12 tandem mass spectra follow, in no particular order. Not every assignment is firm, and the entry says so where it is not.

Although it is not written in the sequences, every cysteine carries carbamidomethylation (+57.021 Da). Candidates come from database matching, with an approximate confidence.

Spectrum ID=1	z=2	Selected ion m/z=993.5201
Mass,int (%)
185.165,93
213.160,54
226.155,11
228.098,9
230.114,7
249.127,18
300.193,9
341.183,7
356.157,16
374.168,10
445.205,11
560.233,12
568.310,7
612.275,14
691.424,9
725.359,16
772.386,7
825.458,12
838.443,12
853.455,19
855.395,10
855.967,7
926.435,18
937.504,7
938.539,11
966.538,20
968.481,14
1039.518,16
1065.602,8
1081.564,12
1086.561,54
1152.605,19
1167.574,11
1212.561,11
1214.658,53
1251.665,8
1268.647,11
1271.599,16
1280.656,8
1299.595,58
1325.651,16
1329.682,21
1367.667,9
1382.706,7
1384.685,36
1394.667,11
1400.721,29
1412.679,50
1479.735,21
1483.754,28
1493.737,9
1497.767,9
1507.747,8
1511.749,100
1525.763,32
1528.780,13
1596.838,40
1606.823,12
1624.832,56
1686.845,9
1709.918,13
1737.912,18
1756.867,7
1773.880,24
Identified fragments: {"a2": 185.165, "b2": 213.160, "int. KP": 226.155, "int. TQ": 230.114, "y2": 249.127, "b3": 300.193, "int. DKP": 341.183, "int. SGTQ": 374.168, "b6-H2O": 568.310, "int. PRDNE": 612.275, "int. PRDNEI": 725.359, "b8": 772.386, "y9": 1086.561, "y10": 1214.658, "y11": 1329.682, "b13": 1382.706, "y12": 1400.721, "a14": 1483.754, "b14-H2O": 1493.737, "b14": 1511.749, "y13": 1528.780, "a15": 1596.838, "b15-H2O": 1606.823, "b15": 1624.832, "y15": 1686.845, "a16": 1709.918, "b16": 1737.912, "y16-NH3": 1756.867, "y16": 1773.880}
Call: IVSGTQADKPRDNEIIVM, 99%
PTMs: none; Elemental formula: C84H144N24O29S; Protein: Glutamate-rich WD repeat-containing protein 1 (grwd-1, Q9N393); Measured neutral mass: 1985.026 Da

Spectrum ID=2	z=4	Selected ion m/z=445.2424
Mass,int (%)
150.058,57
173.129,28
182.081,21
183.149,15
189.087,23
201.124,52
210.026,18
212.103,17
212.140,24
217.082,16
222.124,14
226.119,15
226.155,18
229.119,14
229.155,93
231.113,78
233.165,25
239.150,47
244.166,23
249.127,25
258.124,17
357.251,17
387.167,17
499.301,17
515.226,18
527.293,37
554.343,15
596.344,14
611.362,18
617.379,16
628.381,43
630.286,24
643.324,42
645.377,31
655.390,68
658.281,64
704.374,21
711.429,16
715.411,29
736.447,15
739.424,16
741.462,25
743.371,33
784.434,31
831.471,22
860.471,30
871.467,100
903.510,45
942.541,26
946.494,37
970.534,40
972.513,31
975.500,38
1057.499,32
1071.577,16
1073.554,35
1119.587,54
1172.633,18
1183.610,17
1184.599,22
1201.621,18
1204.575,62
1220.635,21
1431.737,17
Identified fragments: {"y1": 150.058, "a2": 173.129, "b2": 201.124, "y2": 249.127, "y8": 903.510, "y10": 1119.587, "y11": 1220.635, "y13-H2O": 1431.737}
Call: VTKQTTSEGVRVDKVM, 90%
PTMs: none; Elemental formula: C74H132N22O26S; Protein: Succinate--CoA ligase [GDP-forming] subunit beta, mitochondrial (sucg-1, P53589); Measured neutral mass: 1776.940 Da

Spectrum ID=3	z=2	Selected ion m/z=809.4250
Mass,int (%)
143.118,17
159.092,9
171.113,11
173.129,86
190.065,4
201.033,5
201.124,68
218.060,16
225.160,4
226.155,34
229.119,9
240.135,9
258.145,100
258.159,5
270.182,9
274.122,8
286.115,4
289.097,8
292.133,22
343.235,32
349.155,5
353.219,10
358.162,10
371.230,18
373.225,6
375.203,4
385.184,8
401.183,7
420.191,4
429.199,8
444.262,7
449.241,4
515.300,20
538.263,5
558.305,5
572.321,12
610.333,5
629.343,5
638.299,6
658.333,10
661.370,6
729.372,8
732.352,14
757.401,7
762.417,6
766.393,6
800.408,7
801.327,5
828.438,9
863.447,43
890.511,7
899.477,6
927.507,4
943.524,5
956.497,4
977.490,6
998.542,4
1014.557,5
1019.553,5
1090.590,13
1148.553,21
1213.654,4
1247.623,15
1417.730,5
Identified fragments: {"int. GI-CO": 143.118, "int. GI": 171.113, "a2": 173.129, "int. GC-CO": 190.065, "b2": 201.124, "int. GC": 218.060, "int. PK": 226.155, "b3-H2O": 240.135, "b3": 258.145, "int. VGI": 270.182, "y2-H2O": 274.122, "int. GNN": 286.115, "int. AGC": 289.097, "y2": 292.133, "a4": 343.235, "y3": 349.155, "b4-H2O": 353.219, "b4": 371.230, "int. PKF": 373.225, "int. VGNN": 385.184, "y4": 420.191, "int. PKFA": 444.262, "int. PKFAA": 515.300, "int. PKFAAG": 572.321, "y6": 638.299, "y7": 766.393, "y8": 863.447, "y9": 977.490, "y11": 1148.553, "y12": 1247.623, "y14": 1417.730}
Call: TVGIVGNNPKFAAGCL, 99%
PTMs: only the fixed ones; Elemental formula: C71H116N20O21S; Protein: Propionyl-CoA carboxylase beta chain, mitochondrial (pccb-1, Q20676); Measured neutral mass: 1616.835 Da

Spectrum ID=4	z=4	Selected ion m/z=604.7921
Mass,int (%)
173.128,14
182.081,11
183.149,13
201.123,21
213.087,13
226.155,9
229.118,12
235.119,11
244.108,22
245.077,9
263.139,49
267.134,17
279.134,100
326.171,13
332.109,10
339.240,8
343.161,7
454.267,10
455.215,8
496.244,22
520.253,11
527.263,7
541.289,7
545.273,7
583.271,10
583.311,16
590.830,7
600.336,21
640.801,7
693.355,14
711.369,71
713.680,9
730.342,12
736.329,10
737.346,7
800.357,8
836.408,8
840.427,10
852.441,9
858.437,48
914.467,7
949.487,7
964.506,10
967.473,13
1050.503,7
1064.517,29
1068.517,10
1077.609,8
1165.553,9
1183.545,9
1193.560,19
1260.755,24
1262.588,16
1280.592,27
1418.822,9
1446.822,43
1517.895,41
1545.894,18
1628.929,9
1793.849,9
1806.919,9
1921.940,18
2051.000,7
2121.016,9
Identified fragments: {"y1": 182.081, "b2": 226.155, "y2": 279.134, "int. PID": 326.171, "int. DES": 332.109, "b3": 339.240, "b4": 454.267, "int. PIDE": 455.215, "int. PHGID": 520.253, "int. PDGKF": 545.273, "int. PIDEQ": 583.271, "b5": 583.311, "b6-H2O": 693.355, "b6": 711.369, "int. PIDEQF": 730.342, "b7-H2O": 840.427, "b7": 858.437, "b16": 1806.919, "b17": 1921.940, "b18": 2051.000}
Call: KPIDEQFPDGKFPHGIDESPY, 99%
PTMs: none; Elemental formula: C111H158N26O35; Protein: Methionine aminopeptidase 2 (map-2, H1UBK1); Measured neutral mass: 2415.139 Da

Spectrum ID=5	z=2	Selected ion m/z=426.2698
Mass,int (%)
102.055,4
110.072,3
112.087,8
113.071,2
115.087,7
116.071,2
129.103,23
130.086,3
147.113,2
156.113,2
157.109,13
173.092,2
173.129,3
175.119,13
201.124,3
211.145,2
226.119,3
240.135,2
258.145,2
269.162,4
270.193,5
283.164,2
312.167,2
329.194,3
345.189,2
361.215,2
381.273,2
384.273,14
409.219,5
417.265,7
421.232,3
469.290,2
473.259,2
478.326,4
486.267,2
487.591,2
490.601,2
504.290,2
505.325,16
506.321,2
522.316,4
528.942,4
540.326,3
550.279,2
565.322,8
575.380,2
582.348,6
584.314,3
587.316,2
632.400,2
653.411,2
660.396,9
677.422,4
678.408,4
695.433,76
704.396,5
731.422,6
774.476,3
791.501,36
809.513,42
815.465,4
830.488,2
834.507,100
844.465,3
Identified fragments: no ion series assigned
Call: unknown
Measured neutral mass: 850.525 Da

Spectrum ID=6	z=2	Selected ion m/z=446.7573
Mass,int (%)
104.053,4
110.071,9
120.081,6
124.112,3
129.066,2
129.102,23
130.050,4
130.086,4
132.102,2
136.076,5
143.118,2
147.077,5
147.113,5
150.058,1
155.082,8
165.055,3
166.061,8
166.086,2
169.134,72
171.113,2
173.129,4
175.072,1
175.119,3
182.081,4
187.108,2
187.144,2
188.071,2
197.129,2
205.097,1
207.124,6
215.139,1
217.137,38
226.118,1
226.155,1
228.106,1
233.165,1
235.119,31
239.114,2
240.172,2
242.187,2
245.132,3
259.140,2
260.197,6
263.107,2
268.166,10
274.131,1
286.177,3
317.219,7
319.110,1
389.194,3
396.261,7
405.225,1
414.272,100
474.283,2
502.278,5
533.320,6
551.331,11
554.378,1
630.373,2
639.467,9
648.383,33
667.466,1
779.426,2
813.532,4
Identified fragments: {"imm M": 104.053, "imm H": 110.071, "y1-H2O": 129.102, "y1-NH3": 130.086, "int. GL-CO": 143.118, "y1": 147.113, "int. PG": 155.082, "int. GL": 171.113, "int. PH-CO": 207.124, "a2": 217.137, "int. PH": 235.119, "y2-H2O": 242.187, "b2": 245.132, "y2": 260.197, "int. PGL": 268.166, "y3": 317.219, "int. PHPG": 389.194, "y4-H2O": 396.261, "int. HPGL": 405.225, "y4": 414.272, "int. PHPGL": 502.278, "y5": 551.331, "y6": 648.383, "y7": 779.426}
Call: LMPHPGLK, 99%
PTMs: none; Elemental formula: C41H69N11O9S; Protein: GB1/RHD3-type G domain-containing protein (atln-1, Q9BMU4); Measured neutral mass: 891.500 Da

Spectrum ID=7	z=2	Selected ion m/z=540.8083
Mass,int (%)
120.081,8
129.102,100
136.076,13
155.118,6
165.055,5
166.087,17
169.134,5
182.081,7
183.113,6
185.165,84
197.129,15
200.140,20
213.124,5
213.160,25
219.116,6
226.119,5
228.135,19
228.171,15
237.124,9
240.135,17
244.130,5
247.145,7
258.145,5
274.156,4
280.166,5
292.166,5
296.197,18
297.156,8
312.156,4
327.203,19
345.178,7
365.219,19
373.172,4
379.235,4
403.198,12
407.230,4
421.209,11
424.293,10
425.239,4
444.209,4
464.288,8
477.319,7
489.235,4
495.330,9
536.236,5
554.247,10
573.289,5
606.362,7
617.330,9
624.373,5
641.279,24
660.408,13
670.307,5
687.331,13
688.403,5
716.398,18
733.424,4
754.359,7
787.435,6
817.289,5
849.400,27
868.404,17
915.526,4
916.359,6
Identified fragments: {"imm F": 120.081, "imm Y": 136.076, "y1": 166.087, "y2": 237.124, "b2-H2O": 274.156, "b2": 292.166, "y3": 365.219, "b3-H2O": 403.198, "b3": 421.209, "y4": 464.288, "b5": 617.330, "y6": 660.408, "a6": 688.403, "b6": 716.398, "b8": 915.526}
Call: KYEPVVKAF, 99%
PTMs: none; Elemental formula: C53H81N11O13; Protein: WD_REPEATS_REGION domain-containing protein (pwp-1, Q9NAQ2); Measured neutral mass: 1079.602 Da

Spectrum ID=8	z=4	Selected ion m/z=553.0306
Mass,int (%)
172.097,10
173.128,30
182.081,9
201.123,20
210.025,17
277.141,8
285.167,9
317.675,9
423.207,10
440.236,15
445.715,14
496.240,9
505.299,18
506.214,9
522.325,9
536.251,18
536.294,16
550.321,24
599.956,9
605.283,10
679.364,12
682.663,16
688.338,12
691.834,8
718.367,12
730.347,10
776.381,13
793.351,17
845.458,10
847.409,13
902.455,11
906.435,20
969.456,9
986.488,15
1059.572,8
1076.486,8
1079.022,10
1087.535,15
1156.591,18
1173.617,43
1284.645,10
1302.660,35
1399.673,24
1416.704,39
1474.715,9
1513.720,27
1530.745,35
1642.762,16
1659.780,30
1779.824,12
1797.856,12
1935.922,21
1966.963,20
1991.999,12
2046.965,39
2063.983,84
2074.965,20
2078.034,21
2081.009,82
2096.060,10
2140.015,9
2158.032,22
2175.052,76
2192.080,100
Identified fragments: {"int. QR": 285.167, "int. RHE": 423.207, "b7-NH3++": 445.715, "y4": 506.214, "a4": 522.325, "b4": 550.321, "y5": 605.283, "b5": 679.364, "y6": 718.367, "b6-NH3": 776.381, "y7": 847.409, "y8-NH3": 986.488, "b9-NH3": 1076.486, "y10-NH3": 1156.591, "y10": 1173.617, "y11-H2O": 1284.645, "y11": 1302.660, "y12-NH3": 1399.673, "y12": 1416.704, "b12-NH3": 1474.715, "y13-NH3": 1513.720, "y13": 1530.745, "y14-NH3": 1642.762, "y14": 1659.780, "y15-NH3": 1779.824, "y16-NH3": 1935.922, "y17-NH3": 2063.983, "y17": 2081.009}
Call: KQRHENNEGIREIVRCGN, 99%
PTMs: only the fixed ones; Elemental formula: C88H149N35O30S; Protein: Nematode Specific Peptide family (nsph-2, Q94401); Measured neutral mass: 2208.093 Da

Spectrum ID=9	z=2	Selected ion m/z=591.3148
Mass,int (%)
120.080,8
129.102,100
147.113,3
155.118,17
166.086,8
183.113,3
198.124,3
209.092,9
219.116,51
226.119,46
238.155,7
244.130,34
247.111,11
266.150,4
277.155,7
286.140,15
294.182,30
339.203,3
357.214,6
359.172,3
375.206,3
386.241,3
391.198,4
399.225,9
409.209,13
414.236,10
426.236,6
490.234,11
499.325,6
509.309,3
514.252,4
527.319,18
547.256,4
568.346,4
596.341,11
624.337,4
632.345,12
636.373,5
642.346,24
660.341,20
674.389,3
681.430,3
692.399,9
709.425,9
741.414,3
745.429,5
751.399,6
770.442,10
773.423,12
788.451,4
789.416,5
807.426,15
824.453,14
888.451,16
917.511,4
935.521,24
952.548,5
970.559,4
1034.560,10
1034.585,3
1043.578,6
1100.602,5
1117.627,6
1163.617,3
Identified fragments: {"imm F": 120.080, "y1": 166.086, "b2-CH4SO": 183.113, "a2": 219.116, "b2": 247.111, "y2-NH3": 277.155, "int. DGL": 286.140, "y2": 294.182, "int. LDK": 357.214, "b3": 375.206, "y3-H2O": 391.198, "int. DGLL": 399.225, "y3": 409.209, "int. KDGL": 414.236, "b4-CH4SO": 426.236, "b4": 490.234, "b5": 547.256, "b6-CH4SO": 596.341, "a6": 632.345, "b6": 660.341, "y6-H2O": 674.389, "y6": 692.399, "b7-CH4SO": 709.425, "a7": 745.429, "b7": 773.423, "y7-H2O": 789.416, "y7": 807.426, "b8-CH4SO": 824.453, "b8": 888.451, "y8-H2O": 917.511, "y8": 935.521, "b9-CH4SO": 952.548, "y9": 1034.585}
Call: M(+15.99)VKDGLLDKF, 99%
PTMs: oxidation on M1; Elemental formula: C53H88N12O16S; Protein: Putative H/ACA ribonucleoprotein complex subunit 4 (dkc-1, O17919); Measured neutral mass: 1180.615 Da

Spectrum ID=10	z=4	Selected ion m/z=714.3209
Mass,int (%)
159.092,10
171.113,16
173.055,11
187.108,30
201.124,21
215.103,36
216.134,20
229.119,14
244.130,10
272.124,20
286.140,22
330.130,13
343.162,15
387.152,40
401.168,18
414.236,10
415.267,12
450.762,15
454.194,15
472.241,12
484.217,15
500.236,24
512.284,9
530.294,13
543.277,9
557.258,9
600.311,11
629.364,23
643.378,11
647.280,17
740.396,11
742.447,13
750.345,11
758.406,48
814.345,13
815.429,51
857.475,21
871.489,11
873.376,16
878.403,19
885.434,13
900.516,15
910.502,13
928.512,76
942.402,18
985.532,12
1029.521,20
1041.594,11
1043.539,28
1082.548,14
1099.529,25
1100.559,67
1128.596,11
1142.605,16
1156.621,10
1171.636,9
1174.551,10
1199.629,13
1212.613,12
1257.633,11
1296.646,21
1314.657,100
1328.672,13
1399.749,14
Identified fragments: {"imm W": 159.092, "b4": 484.217, "b5": 647.280, "y6-CH4SO": 750.345, "y6": 814.345, "b7": 873.376, "y7-CH4SO": 878.403, "y7": 942.402}
Call: RPDDYPELN(+0.98)GKEPDWVQSEREM(+15.99)F, 60%
Measured neutral mass: 2853.254 Da

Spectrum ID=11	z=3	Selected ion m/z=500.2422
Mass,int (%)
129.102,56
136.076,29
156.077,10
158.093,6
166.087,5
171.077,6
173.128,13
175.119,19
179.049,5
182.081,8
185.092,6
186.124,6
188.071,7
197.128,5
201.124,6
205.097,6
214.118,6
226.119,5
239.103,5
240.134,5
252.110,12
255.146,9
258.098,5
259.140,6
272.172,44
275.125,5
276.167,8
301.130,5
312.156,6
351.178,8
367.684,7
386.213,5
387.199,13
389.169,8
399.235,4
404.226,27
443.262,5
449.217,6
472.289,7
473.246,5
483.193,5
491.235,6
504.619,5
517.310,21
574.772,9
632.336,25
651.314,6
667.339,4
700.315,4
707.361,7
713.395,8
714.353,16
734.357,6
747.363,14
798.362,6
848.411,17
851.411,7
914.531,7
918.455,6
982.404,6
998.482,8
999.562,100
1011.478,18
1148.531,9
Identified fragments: {"imm Y": 136.076, "y1-NH3": 158.093, "y1": 175.119, "a2": 186.124, "b2": 214.118, "y2-NH3": 259.140, "y2": 276.167, "b3": 351.178, "y3-H2O": 386.213, "y3-NH3": 387.199, "int. NHH": 389.169, "y3": 404.226, "b8-NH3++": 483.193, "y4": 517.310, "y9++": 574.772, "y5": 632.336, "y11++": 700.315, "y6": 747.363, "y7": 848.411, "b8": 982.404, "y8": 1011.478, "y9": 1148.531}
Call: VNHHYTDDIQTR, 90%
PTMs: none; Elemental formula: C63H95N21O22; Protein: Serine/threonine-protein kinase spk-1 (spk-1, Q03563); Measured neutral mass: 1497.705 Da

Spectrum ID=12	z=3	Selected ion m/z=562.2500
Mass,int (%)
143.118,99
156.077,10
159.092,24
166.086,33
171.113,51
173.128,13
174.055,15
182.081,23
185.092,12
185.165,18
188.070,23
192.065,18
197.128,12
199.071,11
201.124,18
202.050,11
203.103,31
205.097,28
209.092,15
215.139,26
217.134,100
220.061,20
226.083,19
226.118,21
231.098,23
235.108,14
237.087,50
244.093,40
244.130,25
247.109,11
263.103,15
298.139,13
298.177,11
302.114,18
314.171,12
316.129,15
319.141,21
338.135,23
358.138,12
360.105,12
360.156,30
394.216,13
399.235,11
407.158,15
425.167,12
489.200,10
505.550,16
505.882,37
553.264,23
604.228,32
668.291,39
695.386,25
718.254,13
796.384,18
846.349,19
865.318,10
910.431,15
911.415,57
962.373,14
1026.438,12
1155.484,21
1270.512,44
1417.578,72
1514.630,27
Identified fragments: {"a2": 143.118, "imm W": 159.092, "b2": 171.113, "y1": 237.087, "y2": 338.135, "int. DED": 360.105, "int. PFD": 360.156, "y3-H2O": 407.158, "y3": 425.167, "int. PFDE": 489.200, "y12+++": 505.550, "y4": 553.264, "int. PFDED": 604.228, "y5": 668.291, "y6": 796.384, "y7": 911.415, "y8": 1026.438, "y9": 1155.484, "y10": 1270.512, "y11": 1417.578, "y12": 1514.630}
Call: AVPFDEDDKDKSTW(+31.99), 90%
PTMs: dioxidation on W14; Elemental formula: C73H105N17O29; Protein: 26S proteasome non-ATPase regulatory subunit 7 (rpn-8, O61792); Measured neutral mass: 1683.728 Da

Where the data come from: The sample is from Caenorhabditis elegans. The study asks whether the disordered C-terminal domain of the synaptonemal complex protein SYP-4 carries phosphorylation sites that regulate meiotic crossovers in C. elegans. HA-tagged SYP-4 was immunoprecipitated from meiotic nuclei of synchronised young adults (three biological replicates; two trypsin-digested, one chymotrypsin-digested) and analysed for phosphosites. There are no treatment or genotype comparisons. Enzyme used for proteolysis: chymotrypsin.